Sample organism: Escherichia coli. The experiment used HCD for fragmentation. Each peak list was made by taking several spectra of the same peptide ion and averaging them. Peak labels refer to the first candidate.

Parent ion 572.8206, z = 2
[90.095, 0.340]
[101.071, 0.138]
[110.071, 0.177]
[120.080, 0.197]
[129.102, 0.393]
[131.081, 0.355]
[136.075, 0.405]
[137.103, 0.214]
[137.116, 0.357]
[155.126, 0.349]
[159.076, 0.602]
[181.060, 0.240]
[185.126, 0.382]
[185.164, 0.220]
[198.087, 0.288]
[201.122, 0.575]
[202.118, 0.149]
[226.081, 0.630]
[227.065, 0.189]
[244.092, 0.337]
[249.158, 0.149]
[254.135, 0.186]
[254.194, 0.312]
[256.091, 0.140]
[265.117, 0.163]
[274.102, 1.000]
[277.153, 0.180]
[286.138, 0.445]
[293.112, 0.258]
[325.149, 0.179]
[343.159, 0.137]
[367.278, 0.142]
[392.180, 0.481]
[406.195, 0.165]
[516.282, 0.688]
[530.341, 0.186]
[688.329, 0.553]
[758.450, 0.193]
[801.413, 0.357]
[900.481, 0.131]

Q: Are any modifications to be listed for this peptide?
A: Modified: yes (a heavy SILAC label on K10).

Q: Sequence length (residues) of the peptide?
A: Length: 10 residues.

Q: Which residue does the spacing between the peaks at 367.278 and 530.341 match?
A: Delta = 163.063; match: tyrosine (Y) (residue mass 163.063).

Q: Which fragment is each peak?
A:
274.102: b3
159.076: b2
392.180: int VEY
286.138: int GDI
136.075: Y immonium
137.116: y1-18
131.081: a2
155.126: y1
254.194: y2
758.450: y6
530.341: y4
406.195: int EYL
367.278: y3
256.091: b3-18

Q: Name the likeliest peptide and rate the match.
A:
1. TGDIVEYLVK[+8.0142]	0.99

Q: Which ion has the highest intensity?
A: m/z 274.102 is identified as b3, representing the first 3 residues (TGD), charge 1+.

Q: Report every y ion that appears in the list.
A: y1, y2, y3, y4 and y6.

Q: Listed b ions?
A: b2 and b3.

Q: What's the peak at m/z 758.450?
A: Peak m/z 758.450 -> y6: the last 6 residues (VEYLVK), charge 1+.